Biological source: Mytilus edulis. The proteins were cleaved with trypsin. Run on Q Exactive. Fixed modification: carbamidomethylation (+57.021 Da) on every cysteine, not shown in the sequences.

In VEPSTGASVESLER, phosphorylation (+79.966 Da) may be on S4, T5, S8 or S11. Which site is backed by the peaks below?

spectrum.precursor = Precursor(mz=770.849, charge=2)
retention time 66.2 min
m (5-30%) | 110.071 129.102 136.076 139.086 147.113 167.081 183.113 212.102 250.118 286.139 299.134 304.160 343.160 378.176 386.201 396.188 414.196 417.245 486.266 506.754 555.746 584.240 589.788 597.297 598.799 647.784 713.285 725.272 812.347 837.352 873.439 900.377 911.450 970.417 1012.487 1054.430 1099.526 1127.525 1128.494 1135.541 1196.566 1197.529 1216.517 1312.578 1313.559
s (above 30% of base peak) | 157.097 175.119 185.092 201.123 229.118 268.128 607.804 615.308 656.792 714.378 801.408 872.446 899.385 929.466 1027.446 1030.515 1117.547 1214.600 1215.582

The peptide is VEPSTGASVES(+79.97)LER, with the modification on S11. The ions y4 at 584.240, y5 at 713.285 and y6 at 812.347 fit S11 and not S8. y7 at 899.385, y8 at 970.417 and y9 at 1027.446 can be explained by S11 but not by T5. Supporting ion data: y7 at 899.385, y9 at 1027.446 and y10 at 1128.494. Fit: S11, not S4.

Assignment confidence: high
Marked peaks:
157.097 → PS-CO internal
167.081 → PS-H2O internal
175.119 → y1
185.092 → PS internal
201.123 → a2
229.118 → b2
268.128 → PST-H2O internal
286.139 → PST internal
304.160 → y2
343.160 → PSTG internal
414.196 → PSTGA internal
417.245 → y3
486.266 → y4-H3PO4
555.746 → y10-H2O++
584.240 → y4
607.804 → y12-H3PO4++
615.308 → y5-H3PO4
647.784 → y12-H2O++
656.792 → y12++
713.285 → y5
714.378 → y6-H3PO4
801.408 → y7-H3PO4
812.347 → y6
872.446 → y8-H3PO4
899.385 → y7
929.466 → y9-H3PO4
970.417 → y8
1027.446 → y9
1030.515 → y10-H3PO4
1117.547 → y11-H3PO4
1128.494 → y10
1214.600 → y12-H3PO4
1312.578 → y12